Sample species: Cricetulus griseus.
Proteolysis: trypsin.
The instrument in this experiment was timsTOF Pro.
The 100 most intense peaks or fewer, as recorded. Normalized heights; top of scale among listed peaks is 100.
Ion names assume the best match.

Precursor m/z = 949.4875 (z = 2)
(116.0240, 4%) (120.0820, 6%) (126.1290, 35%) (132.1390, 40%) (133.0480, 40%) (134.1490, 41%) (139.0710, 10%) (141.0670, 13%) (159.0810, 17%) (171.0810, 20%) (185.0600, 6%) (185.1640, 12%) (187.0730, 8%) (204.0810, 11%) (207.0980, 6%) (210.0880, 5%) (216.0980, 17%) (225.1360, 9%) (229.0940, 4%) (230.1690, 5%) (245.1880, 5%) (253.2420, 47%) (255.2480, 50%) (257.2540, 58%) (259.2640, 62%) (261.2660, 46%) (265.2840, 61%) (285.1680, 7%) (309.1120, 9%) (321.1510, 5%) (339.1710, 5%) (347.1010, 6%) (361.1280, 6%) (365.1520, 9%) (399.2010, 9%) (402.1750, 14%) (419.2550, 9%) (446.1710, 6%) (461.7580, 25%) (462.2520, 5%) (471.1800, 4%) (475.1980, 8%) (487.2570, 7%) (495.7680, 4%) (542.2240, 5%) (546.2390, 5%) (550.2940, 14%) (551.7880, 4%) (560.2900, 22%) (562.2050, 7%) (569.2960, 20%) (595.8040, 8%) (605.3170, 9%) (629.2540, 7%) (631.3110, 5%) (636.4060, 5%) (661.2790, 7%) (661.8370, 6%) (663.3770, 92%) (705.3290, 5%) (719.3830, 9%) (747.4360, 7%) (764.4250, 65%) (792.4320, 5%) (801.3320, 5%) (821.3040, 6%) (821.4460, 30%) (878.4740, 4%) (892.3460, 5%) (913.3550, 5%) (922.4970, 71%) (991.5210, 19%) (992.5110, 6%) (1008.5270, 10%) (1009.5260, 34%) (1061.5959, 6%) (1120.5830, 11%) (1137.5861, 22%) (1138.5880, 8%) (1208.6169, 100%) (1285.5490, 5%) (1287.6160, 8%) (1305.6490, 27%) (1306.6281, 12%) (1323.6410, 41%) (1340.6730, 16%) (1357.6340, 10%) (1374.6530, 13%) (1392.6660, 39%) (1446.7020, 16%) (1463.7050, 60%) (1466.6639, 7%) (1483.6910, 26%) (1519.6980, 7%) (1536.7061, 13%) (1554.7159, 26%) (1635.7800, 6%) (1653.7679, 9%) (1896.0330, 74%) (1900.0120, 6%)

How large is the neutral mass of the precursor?
From (m/z − 1.00728) × 2 we get 1896.960 Da.

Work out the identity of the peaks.
245.19 y2, 419.26 b1, 550.29 b2, 663.38 b3, 764.43 b4, 821.45 b5, 922.50 b6, 1009.53 b7, 1137.59 b8, 1208.62 b9, 1323.64 b10, 1483.69 b11, 1554.72 b12, 1653.77 b13, 991.52 b7-H2O, 992.51 b7-NH3, 1305.65 b10-H2O, 1306.63 b10-NH3, 1466.66 b11-NH3, 1536.71 b12-H2O, 1635.78 b13-H2O, 347.10 int(ADC(cam)), 446.17 int(DC(cam)AV), 126.13 reporter, 132.14 reporter, 134.15 reporter, 1138.59 b8 isotope

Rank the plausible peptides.
(tmtpro)-NMITGTSQADC(cam)AVLI
Probability: 99%
Close rivals: none in contention